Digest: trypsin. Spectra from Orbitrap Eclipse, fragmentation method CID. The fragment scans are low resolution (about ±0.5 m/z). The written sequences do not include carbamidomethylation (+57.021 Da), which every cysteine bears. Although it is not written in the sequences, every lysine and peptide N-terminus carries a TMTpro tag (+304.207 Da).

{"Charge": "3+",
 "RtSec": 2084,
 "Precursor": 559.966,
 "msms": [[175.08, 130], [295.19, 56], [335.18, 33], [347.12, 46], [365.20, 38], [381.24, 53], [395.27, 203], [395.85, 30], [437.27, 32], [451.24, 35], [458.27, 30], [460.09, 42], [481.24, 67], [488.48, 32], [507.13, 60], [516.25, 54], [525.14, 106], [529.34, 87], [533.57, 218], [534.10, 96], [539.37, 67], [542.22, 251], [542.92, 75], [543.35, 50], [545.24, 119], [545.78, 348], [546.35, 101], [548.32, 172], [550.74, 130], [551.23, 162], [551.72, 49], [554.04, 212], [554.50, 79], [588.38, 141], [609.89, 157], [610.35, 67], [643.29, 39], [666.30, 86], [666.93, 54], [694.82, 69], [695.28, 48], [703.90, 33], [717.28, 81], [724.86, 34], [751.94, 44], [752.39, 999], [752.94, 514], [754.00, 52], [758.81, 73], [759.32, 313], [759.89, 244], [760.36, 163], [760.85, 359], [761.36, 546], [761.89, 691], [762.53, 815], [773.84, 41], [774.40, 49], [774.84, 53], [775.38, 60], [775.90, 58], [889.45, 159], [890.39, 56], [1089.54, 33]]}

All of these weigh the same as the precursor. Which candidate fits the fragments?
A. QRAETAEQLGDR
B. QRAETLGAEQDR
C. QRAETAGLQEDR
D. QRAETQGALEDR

A
Matched fragment ions of the b and y series: 16 for A, 9 for B, 11 for C and 9 for D.

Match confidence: almost certain, 99%
Annotated peaks:
mz,ion
175.08,y1
347.12,y3
481.24,b6²⁺
545.24,y10²⁺
554.04,precursor-H2O³⁺
588.38,y5
609.89,b8²⁺
666.30,b9²⁺
694.82,b10²⁺
717.28,y6
752.39,b11²⁺
889.45,y8
1089.54,y10